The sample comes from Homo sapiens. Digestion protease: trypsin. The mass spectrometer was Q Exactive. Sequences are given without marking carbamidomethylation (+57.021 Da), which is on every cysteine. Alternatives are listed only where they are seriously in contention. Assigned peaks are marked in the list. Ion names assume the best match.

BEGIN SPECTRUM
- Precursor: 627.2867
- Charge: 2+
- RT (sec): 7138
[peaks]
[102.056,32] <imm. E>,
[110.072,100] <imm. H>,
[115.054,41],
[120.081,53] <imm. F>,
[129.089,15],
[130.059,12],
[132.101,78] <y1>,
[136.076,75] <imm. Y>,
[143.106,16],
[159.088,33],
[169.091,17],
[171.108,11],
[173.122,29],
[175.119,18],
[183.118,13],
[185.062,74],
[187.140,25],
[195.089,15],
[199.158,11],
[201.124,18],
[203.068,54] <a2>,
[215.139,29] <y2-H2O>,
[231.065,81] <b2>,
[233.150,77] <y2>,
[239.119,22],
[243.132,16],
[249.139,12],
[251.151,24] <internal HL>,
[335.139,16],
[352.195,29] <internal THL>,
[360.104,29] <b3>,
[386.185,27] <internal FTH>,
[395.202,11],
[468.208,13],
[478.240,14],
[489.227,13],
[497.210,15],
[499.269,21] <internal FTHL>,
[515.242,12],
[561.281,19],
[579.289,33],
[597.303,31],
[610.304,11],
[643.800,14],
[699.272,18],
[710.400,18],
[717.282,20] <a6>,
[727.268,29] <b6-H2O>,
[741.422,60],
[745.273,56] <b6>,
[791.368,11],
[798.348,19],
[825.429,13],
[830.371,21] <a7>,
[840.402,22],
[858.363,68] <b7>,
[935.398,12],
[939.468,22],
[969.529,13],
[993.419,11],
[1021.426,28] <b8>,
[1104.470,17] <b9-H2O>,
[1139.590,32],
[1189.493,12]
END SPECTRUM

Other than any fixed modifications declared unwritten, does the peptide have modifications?
Nope.

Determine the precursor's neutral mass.
1252.559 Da, calculated as (m/z − 1.00728) × 2.

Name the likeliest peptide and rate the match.
#1 DDEFTHLYTL - near certain, 99%